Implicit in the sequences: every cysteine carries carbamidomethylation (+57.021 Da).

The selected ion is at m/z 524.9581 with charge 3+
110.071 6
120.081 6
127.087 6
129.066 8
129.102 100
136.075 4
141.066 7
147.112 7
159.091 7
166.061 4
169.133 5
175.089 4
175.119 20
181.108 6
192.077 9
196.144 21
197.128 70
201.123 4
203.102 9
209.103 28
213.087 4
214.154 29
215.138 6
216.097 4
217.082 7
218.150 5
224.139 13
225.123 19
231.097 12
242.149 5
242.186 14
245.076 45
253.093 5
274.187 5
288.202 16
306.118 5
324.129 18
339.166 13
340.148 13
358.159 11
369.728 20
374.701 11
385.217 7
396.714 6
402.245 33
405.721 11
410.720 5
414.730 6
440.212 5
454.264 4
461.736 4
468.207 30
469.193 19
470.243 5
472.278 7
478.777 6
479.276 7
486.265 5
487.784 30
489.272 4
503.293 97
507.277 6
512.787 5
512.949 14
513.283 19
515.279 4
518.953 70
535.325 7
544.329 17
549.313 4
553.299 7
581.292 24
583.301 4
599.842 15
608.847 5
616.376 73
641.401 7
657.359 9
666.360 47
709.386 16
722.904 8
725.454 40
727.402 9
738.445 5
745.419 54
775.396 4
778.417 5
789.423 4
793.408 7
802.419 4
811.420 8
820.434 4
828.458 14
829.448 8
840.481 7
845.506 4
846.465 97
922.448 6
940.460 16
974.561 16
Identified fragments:
175.119: y1
197.128: LT-H2O internal
203.102: TE-CO internal
213.087: TE-H2O internal
214.154: a2
215.138: LT internal
216.097: TN internal
217.082: DE-CO internal
224.139: b2-H2O
225.123: b2-NH3
231.097: TE internal
242.149: b2
242.186: LK internal
245.076: DE internal
288.202: y2
339.166: b3-H2O
340.148: b3-NH3
358.159: LDE internal
385.217: y3-NH3
402.245: y3
405.721: b7-H2O++
414.730: b7++
468.207: b4-H2O
469.193: b4-NH3
470.243: b8-H2O++
472.278: ELKT internal
478.777: y8-H2O++
479.276: y8-NH3++
486.265: y4-NH3
487.784: y8++
503.293: y4
518.953: p-H2O+++
535.325: y9-H2O++
544.329: y9++
581.292: b5-H2O
599.842: y10-H2O++
608.847: y10++
616.376: y5
657.359: y11-H2O++
666.360: y11++
709.386: b6-H2O
722.904: y12++
727.402: b6
745.419: y6
811.420: b7-NH3
829.448: y7-NH3
846.465: y7
940.460: b8-NH3
974.561: y8
Ranking:
1. QLDELKTELTNLR | 0.99
Modified residues: none | Formula: C67H117N19O24 | Calculated mass: 1571.8519 Da | Source protein: Large ribosomal subunit protein uL29 (NEZAVI_LOCUS495, A0A9P0E393) | Residues: 153-165 | Taxon: Nezara viridula | Residues whose order the peaks leave open: none

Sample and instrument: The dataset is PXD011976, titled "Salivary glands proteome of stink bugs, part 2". Source species: Nezara viridula. Recorded for this sample: material: salivary glands; sex and stage: mature female; extract: soluble protein extract, trypsin digest. The protein sample was treated with trypsin for digestion. Instrument = Q Exactive Plus.